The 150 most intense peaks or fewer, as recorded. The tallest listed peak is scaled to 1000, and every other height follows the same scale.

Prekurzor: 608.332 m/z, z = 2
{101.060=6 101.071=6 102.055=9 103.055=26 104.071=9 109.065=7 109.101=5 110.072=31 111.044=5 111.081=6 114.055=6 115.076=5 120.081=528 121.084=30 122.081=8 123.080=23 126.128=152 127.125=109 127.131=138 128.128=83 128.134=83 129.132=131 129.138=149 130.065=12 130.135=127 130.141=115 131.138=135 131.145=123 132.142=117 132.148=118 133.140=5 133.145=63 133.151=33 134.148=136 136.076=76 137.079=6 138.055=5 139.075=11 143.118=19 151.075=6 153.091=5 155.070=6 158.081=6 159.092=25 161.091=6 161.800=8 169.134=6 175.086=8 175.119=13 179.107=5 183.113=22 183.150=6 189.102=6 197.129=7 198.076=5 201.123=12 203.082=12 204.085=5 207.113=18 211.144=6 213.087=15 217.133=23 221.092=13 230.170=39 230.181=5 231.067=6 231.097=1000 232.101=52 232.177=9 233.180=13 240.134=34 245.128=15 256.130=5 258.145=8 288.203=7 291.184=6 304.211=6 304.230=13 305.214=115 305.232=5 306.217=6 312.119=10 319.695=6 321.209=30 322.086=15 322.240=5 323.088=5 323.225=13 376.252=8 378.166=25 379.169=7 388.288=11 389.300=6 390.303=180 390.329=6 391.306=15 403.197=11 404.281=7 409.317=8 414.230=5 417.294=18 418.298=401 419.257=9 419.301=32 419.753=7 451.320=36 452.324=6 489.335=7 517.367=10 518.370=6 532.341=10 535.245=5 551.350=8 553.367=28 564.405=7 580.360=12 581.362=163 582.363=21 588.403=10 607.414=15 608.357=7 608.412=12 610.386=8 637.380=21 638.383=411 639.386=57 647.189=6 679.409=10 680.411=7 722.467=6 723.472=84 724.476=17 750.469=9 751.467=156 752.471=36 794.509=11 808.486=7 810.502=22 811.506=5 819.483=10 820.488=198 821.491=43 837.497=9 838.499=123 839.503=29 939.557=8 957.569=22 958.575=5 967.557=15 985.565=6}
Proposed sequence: (tmtpro)-IYGISFPD (confident, 99%)
Formula: C52[13C]7H87N9[15N]2O16
Share of listed intensity explained: 87%
Cleavages seen: 6 of 7
Termini: one end was not made by the enzyme
Ions assigned:
- immonium F, 120.081
- immonium F M+1, 121.084
- reporter ion, 126.128
- reporter ion, 127.125
- reporter ion, 127.131
- reporter ion, 128.128
- reporter ion, 128.134
- reporter ion, 129.132
- reporter ion, 129.138
- reporter ion, 130.135
- reporter ion, 130.141
- reporter ion, 131.138
- reporter ion, 131.145
- reporter ion, 132.142
- reporter ion, 132.148
- reporter ion, 133.140
- reporter ion, 133.145
- reporter ion, 133.151
- reporter ion, 134.148
- immonium Y, 136.076
- immonium Y M+1, 137.079
- int IS-H2O, 183.113
- int IS, 201.123
- y2-H2O, 213.087
- int FP-CO, 217.133
- int YG, 221.092
- y2, 231.097
- y2 M+1, 232.101
- int GIS-H2O, 240.134
- int FP, 245.128
- int GIS, 258.145
- tag ion, 305.214
- tag ion M+1, 306.217
- y3, 378.166
- y3 M+1, 379.169
- a1, 390.303
- a1 M+1, 391.306
- b1, 418.298
- b1 M+1, 419.301
- a2, 553.367
- b2, 581.362
- b2 M+1, 582.363
- a3, 610.386
- b3, 638.383
- b3 M+1, 639.386
- a4, 723.472
- a4 M+1, 724.476
- b4, 751.467
- b4 M+1, 752.471
- a5, 810.502
- a5 M+1, 811.506
- b5-H2O, 820.488
- b5-H2O M+1, 821.491
- b5, 838.499
- b5 M+1, 839.503
- a6, 957.569
- a6 M+1, 958.575
- b6-H2O, 967.557
- b6, 985.565

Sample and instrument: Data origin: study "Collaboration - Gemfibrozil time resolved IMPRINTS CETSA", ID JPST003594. The sample originates from Homo sapiens. Experimental condition: strain: PC3; fraction: 18. Digest: trypsin. Data were collected with HCD fragmentation on Q Exactive.